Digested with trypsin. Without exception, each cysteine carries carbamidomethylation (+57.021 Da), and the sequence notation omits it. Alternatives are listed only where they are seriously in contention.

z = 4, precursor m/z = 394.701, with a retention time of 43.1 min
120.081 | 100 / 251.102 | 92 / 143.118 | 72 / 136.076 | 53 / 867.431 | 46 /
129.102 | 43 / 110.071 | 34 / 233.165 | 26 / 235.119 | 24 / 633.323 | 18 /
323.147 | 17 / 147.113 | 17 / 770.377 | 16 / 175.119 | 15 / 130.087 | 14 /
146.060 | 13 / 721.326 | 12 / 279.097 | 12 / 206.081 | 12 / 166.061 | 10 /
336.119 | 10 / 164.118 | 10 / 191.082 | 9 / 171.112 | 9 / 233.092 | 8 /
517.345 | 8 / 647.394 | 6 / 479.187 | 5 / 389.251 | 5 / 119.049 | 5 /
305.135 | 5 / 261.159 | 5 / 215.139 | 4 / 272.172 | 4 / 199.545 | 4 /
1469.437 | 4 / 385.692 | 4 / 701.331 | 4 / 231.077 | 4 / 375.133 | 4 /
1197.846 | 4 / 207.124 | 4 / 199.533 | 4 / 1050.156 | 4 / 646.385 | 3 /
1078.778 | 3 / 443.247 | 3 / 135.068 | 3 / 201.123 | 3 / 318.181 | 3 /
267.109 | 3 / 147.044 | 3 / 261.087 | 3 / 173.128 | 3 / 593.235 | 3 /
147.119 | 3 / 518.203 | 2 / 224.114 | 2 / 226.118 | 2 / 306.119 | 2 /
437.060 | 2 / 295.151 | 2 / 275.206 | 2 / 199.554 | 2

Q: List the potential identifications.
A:
  DYGLFLPHEDNKK | confident

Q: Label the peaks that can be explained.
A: 147.113 [y1+]; 275.206 [y2+]; 389.251 [y3+]; 633.323 [y5+]; 770.377 [y6+]; 385.692 [y6++]; 867.431 [y7+]; 279.097 [b2+]; 336.119 [b3+]; 129.102 [y1-H2O+]; 130.087 [y1-NH3+]; 261.087 [b2-H2O+]; 251.102 [a2+]; 143.118 [int(GL-CO)]; 171.112 [int(GL)]; 207.124 [int(PH-CO)]; 233.165 [int(LF-CO)]; 235.119 [int(PH)]; 261.159 [int(LF)]; 267.109 [int(HE)]; 318.181 [int(GLF)]; 479.187 [int(PHED)]; 593.235 [int(PHEDN)]; 721.326 [int(PHEDNK)]; 110.071 [imm H]; 120.081 [imm F]; 136.076 [imm Y]

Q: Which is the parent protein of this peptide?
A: Putative talin (G4V654), residues 62 to 74 (shared; other genes: 2).

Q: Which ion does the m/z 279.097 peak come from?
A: Assignment for m/z 279.097: b2+, i.e. the first 2 residues (DY), charge 1+.

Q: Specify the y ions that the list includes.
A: y1, y2, y3, y5, y6 and y7.